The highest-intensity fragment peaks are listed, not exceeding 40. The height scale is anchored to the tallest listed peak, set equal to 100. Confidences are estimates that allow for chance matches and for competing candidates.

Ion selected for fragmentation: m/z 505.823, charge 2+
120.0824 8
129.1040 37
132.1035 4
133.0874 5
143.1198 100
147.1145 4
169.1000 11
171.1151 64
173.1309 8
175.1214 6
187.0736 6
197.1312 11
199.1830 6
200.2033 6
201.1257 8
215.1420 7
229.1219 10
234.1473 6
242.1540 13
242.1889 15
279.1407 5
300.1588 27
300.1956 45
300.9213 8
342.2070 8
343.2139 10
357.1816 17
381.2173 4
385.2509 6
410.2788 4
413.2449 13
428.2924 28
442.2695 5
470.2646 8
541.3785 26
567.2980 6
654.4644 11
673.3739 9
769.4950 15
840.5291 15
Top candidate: GLADIIKPAL (confident, 99%)
Molecular formula: C47H83N11O13
Backbone bonds with an ion: 7 of 9
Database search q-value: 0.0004
Termini: one end was not made by the enzyme
Assignments: 132.10 -> y1, 143.12 -> a2, 169.10 -> int. PA, 171.12 -> b2, 187.07 -> int. AD, 201.13 -> int. DI-CO, 229.12 -> int. DI, 242.15 -> b3, 242.19 -> int. IK, 300.16 -> int. LAD, 300.20 -> y3, 342.21 -> int. DII, 357.18 -> b4, 385.25 -> y7++, 410.28 -> y4-H2O, 413.24 -> int. LADI, 428.29 -> y4, 442.27 -> a5, 470.26 -> b5, 541.38 -> y5, 654.46 -> y6, 769.50 -> y7, 840.53 -> y8

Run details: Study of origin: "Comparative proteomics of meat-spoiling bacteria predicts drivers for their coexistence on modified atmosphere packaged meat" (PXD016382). Sample details: material: bacterial cells; medium: meat simulation medium; time: exponential growth phase. Proteins were cut into peptides with trypsin. Recorded with HCD fragmentation (instrument: Q Exactive HF-X).